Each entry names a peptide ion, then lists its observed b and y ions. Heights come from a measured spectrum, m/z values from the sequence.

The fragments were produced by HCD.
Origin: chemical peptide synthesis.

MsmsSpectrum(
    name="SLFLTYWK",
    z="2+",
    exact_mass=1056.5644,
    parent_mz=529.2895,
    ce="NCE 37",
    ms2={333.192: (100, "y2"), 201.123: (72, "b2"), 857.456: (62, "y6"), 597.303: (61, "y4"), 710.387: (41, "y5"), 496.255: (36, "y3"), 147.113: (21, "y1"), 348.192: (11, "b3")}
)

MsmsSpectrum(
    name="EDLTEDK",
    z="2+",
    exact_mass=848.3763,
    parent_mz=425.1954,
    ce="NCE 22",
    ms2={492.230: (100, "y4"), 391.182: (48, "y3"), 605.314: (33, "y5"), 262.140: (33, "y2"), 303.161: (26, "y5²⁺"), 245.077: (9, "b2"), 147.113: (7, "y1"), 720.341: (7, "y6"), 360.674: (1, "y6²⁺")}
)

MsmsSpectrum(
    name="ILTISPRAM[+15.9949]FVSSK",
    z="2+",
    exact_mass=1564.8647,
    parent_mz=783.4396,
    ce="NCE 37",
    ms2={227.175: (100, "b2"), 321.177: (73, "y3"), 234.145: (63, "y2"), 147.113: (60, "y1"), 328.223: (42, "b3"), 1125.572: (16, "y10"), 1339.704: (13, "y12"), 670.356: (13, "y12²⁺"), 1146.634: (12, "b10"), 1038.540: (9, "y9"), 1238.656: (8, "y11"), 420.245: (8, "y4"), 1245.702: (8, "b11"), 563.290: (6, "y10²⁺"), 567.314: (6, "y5"), 726.898: (4, "y13²⁺"), 619.832: (4, "y11²⁺")}
)

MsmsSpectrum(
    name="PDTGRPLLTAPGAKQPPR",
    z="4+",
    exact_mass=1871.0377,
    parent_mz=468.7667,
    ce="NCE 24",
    ms2={592.336: (100, "y17³⁺"), 553.993: (72, "y16³⁺"), 369.224: (34, "y3"), 624.341: (27, "b13²⁺"), 425.743: (19, "b8²⁺"), 425.748: (19, "y8²⁺"), 497.283: (18, "y4"), 213.087: (13, "b2"), 511.785: (13, "b10²⁺"), 511.791: (13, "y10²⁺"), 520.311: (11, "y15³⁺"), 588.822: (10, "b12²⁺"), 501.947: (8, "b15³⁺"), 688.388: (6, "b14²⁺"), 175.119: (5, "y1"), 313.193: (5, "y5²⁺"), 449.270: (5, "y13³⁺"), 850.478: (4, "b8"), 850.489: (4, "y8"), 476.267: (4, "b9²⁺"), 264.132: (4, "b5²⁺"), 1022.563: (4, "b10"), 1022.574: (4, "y10"), 461.267: (4, "y9²⁺"), 272.172: (3, "y2"), 673.401: (3, "y13²⁺"), 527.257: (2, "b5"), 185.116: (2, "y3²⁺"), 314.135: (2, "b3"), 348.711: (1, "y6²⁺"), 312.659: (1, "b6²⁺")}
)

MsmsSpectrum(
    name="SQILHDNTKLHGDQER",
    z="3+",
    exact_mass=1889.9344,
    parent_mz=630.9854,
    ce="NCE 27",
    ms2={781.887: (100, "y13²⁺"), 725.345: (96, "y12²⁺"), 216.098: (48, "b2"), 838.429: (42, "y14²⁺"), 741.327: (36, "y6"), 329.182: (31, "b3"), 656.816: (27, "y11²⁺"), 371.167: (27, "y6²⁺"), 599.302: (25, "y10²⁺"), 644.344: (21, "b11²⁺"), 854.411: (18, "y7"), 175.119: (17, "y1")}
)

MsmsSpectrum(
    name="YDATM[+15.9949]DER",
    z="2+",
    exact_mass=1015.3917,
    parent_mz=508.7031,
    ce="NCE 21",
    ms2={738.309: (100, "y6"), 279.098: (68, "b2"), 667.272: (43, "y5"), 853.336: (40, "y7"), 566.224: (34, "y4"), 304.162: (28, "y2"), 350.135: (19, "b3"), 419.188: (17, "y3"), 369.658: (13, "y6²⁺"), 427.171: (9, "y7²⁺"), 175.119: (8, "y1"), 713.245: (8, "b6")}
)

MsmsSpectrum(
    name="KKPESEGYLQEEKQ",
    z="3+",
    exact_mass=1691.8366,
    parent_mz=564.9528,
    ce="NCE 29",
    ms2={661.315: (100, "y5"), 129.102: (80, "b2²⁺"), 774.399: (78, "y6"), 919.452: (69, "b8"), 533.257: (65, "y4"), 516.772: (52, "b9²⁺"), 460.230: (45, "b8²⁺"), 147.076: (40, "y1"), 275.171: (37, "y2"), 387.703: (33, "y6²⁺"), 580.801: (32, "b10²⁺"), 756.389: (31, "b7"), 404.214: (31, "y3"), 645.322: (27, "b11²⁺"), 773.891: (22, "b13²⁺"), 709.844: (22, "b12²⁺"), 1032.536: (20, "b9"), 331.161: (20, "y5²⁺"), 718.831: (17, "y12²⁺"), 242.150: (16, "b4²⁺"), 257.197: (15, "b2"), 699.367: (14, "b6"), 350.187: (10, "b6²⁺"), 994.484: (10, "y8"), 378.698: (10, "b7²⁺"), 937.463: (8, "y7"), 483.293: (7, "b4"), 570.325: (7, "b5"), 782.878: (6, "y13²⁺"), 1160.595: (4, "b10"), 469.235: (3, "y7²⁺"), 1418.680: (3, "b12"), 497.746: (2, "y8²⁺"), 1289.637: (2, "b11"), 285.666: (2, "b5²⁺")}
)

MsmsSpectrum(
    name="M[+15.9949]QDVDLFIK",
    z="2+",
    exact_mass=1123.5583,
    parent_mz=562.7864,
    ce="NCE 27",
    ms2={849.472: (100, "y7"), 276.101: (48, "b2"), 734.445: (46, "y6"), 147.113: (42, "y1"), 635.376: (40, "y5"), 260.197: (33, "y2"), 520.349: (30, "y4"), 407.265: (27, "y3"), 391.128: (22, "b3"), 977.530: (14, "y8"), 605.224: (12, "b5"), 490.197: (10, "b4"), 865.376: (10, "b7"), 718.308: (9, "b6"), 489.269: (3, "y8²⁺"), 367.726: (1, "y6²⁺")}
)

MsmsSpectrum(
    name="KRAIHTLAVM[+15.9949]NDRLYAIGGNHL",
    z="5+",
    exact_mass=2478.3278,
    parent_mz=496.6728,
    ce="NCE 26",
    ms2={497.245: (100, "y13³⁺"), 497.247: (100, "y5"), 624.009: (23, "b16³⁺"), 600.330: (16, "b15³⁺"), 545.975: (10, "b14³⁺"), 495.814: (4, "b9²⁺"), 446.280: (4, "b8²⁺"), 269.161: (4, "y2"), 132.102: (3, "y1"), 818.459: (3, "b14²⁺"), 508.281: (3, "b13³⁺"), 410.761: (2, "b7²⁺"), 440.225: (2, "y4"), 610.331: (2, "y6"), 249.127: (2, "y5²⁺"), 305.669: (2, "y6²⁺"), 899.991: (2, "b15²⁺"), 354.219: (1, "b6²⁺"), 383.204: (1, "y3"), 569.332: (1, "b10²⁺"), 303.695: (1, "b5²⁺"), 935.509: (1, "b16²⁺"), 671.847: (1, "y12²⁺"), 606.383: (1, "b5"), 681.368: (1, "y7"), 761.917: (1, "b13²⁺"), 220.616: (1, "y4²⁺"), 626.353: (1, "b11²⁺"), 379.890: (1, "b10³⁺"), 614.825: (1, "y11²⁺")}
)

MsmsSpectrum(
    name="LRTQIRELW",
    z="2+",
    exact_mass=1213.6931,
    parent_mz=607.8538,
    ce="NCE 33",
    ms2={945.515: (100, "y7"), 449.267: (85, "b7²⁺"), 205.097: (78, "y1"), 505.809: (61, "b8²⁺"), 384.746: (43, "b6²⁺"), 499.299: (33, "b4"), 270.192: (27, "b2"), 612.383: (24, "b5"), 844.468: (23, "y6"), 716.409: (22, "y5"), 603.325: (21, "y4"), 318.181: (20, "y2"), 551.312: (18, "y8²⁺"), 371.240: (9, "b3"), 306.695: (2, "b5²⁺"), 473.261: (1, "y7²⁺"), 768.484: (1, "b6")}
)

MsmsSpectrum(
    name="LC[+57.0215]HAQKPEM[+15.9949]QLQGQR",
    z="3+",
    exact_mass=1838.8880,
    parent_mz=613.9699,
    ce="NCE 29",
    ms2={783.894: (100, "y13²⁺"), 715.364: (53, "y12²⁺"), 488.258: (30, "y4"), 411.181: (25, "b3"), 1102.531: (24, "y9"), 551.769: (23, "y9²⁺"), 274.122: (21, "b2"), 615.817: (19, "y10²⁺"), 601.342: (18, "y5"), 360.199: (16, "y3"), 729.400: (13, "y6"), 610.277: (12, "b5"), 679.846: (12, "y11²⁺"), 175.119: (10, "y1"), 482.218: (9, "b4"), 738.372: (8, "b6"), 876.436: (7, "y7"), 556.255: (7, "b9²⁺"), 863.909: (6, "y14²⁺"), 676.826: (4, "b11²⁺"), 482.737: (4, "b8²⁺"), 438.721: (3, "y7²⁺"), 769.366: (3, "b13²⁺"), 1005.478: (3, "y8"), 833.395: (3, "b14²⁺"), 1230.626: (3, "y10")}
)

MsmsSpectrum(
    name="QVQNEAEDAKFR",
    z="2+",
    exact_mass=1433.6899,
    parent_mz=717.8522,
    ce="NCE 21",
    ms2={604.289: (100, "y10²⁺"), 1207.570: (75, "y10"), 1079.512: (69, "y9"), 521.319: (67, "y4"), 836.426: (62, "y7"), 228.134: (29, "b2"), 965.469: (22, "y8"), 636.346: (18, "y5"), 322.187: (16, "y2")}
)